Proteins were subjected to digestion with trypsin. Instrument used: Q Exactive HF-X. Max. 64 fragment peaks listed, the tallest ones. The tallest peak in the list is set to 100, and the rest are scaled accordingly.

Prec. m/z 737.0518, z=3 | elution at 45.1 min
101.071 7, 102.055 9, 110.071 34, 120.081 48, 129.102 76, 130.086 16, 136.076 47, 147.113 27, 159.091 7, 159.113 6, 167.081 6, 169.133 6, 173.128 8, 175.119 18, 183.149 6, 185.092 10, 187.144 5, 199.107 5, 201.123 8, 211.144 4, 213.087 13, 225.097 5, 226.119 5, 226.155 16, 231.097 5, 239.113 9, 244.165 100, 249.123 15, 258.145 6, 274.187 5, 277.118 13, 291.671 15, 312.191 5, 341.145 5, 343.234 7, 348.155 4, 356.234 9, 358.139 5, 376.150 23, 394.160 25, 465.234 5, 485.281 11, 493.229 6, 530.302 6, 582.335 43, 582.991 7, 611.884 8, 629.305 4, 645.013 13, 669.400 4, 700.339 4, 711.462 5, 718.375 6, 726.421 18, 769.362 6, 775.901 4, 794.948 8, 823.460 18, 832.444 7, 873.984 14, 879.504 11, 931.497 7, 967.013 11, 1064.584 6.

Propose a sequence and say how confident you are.
FEADTGHNDVALLDLARPVR (confident)

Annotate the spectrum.
175.119 [y1]; 274.187 [y2]; 711.462 [y6]; 356.234 [y6^2+]; 611.884 [y11^2+]; 669.400 [y12^2+]; 726.421 [y13^2+]; 794.948 [y14^2+]; 823.460 [y15^2+]; 873.984 [y16^2+]; 931.497 [y17^2+]; 967.013 [y18^2+]; 645.013 [y18^3+]; 277.118 [b2]; 348.155 [b3]; 249.123 [a2]; 102.055 [imm(E)]; 110.071 [imm(H)]; 120.081 [imm(F)]
Likely co-fragmented peptide: TPIVGQPSIPGGPVR (2+, m/z 737.92): 199.107 [b2]; 312.191 [b3]; 485.281 [y5]; 582.335 [y6]; 879.504 [y9]; 1064.584 [y11]